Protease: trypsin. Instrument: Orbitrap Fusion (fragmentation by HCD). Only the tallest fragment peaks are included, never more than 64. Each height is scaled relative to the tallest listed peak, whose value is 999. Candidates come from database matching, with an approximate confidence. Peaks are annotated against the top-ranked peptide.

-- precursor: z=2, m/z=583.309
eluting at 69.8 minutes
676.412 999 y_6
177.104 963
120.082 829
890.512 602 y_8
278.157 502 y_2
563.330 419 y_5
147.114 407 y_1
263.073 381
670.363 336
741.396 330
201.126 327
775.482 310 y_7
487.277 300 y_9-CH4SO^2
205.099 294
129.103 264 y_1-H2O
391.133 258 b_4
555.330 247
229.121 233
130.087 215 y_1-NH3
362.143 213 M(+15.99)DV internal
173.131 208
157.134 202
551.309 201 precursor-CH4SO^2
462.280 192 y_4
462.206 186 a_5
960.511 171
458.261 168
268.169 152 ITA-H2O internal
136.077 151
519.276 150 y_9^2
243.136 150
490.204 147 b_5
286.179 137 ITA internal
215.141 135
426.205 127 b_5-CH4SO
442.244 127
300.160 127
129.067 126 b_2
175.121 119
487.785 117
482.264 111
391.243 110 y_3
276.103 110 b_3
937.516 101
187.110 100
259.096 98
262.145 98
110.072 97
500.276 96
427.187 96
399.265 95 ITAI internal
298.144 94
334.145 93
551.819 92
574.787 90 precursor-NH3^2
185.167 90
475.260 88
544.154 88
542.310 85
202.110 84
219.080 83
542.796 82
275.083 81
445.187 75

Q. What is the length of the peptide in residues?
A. Its length is 11 residues.

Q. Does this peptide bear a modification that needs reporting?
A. Yes, the peptide has oxidation on M3.

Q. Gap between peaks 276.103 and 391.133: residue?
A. A gap of 115.030 fits aspartate (D), residue mass 115.027.

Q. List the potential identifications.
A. GAM(+15.99)DVITAIMK 0.99